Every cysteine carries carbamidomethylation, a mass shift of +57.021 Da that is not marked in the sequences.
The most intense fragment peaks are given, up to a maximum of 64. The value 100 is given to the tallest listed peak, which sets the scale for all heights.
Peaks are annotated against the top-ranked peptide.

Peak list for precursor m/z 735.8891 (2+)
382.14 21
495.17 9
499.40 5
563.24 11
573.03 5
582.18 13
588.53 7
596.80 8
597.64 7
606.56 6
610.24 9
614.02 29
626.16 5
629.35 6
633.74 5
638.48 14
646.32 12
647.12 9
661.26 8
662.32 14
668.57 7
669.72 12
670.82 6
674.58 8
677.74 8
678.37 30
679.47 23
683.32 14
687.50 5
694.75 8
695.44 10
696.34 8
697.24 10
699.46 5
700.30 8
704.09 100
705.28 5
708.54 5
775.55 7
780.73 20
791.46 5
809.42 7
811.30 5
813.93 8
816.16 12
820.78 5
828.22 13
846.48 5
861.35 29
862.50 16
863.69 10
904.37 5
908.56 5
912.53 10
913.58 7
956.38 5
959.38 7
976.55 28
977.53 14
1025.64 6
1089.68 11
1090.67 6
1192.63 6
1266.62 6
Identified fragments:
  563.24 y4
  662.32 y5
  775.55 y6
  862.50 y7
  976.55 y8
  1089.68 y9
  614.02 y10++
  678.37 y11++
  382.14 b3
  495.17 b4
  809.42 b7
  908.56 b8
  1192.63 b10
  596.80 b10++
  791.46 b7-H2O
  863.69 y7 isotope
  977.53 y8 isotope
  1090.67 y9 isotope
Plausible peptides: {"DEHINSLVRKM(+15.99)L": "very strong"}
Modified residues: oxidation on M11
Precursor mass error: -1.6 ppm
Explained intensity: 32%
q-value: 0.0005
Source protein: Large ribosomal subunit protein uL30C (rpl701, O60143)
Residues: 240-251
Neutral mass: 1469.764 Da

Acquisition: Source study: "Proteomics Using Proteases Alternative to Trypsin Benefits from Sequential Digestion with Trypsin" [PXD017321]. Species sampled: Schizosaccharomyces pombe OY26. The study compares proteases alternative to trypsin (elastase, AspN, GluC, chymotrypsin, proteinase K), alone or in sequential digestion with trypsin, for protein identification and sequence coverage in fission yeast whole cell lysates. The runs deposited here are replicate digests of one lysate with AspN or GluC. Recorded for this sample: strain: oy26; material: whole cell lysate; extract: in-gel digest with AspN. The proteins were cleaved with Asp-N. Precursors were fragmented using CID; instrument: LTQ Orbitrap Elite. Fragment m/z values are accurate only to about 0.5.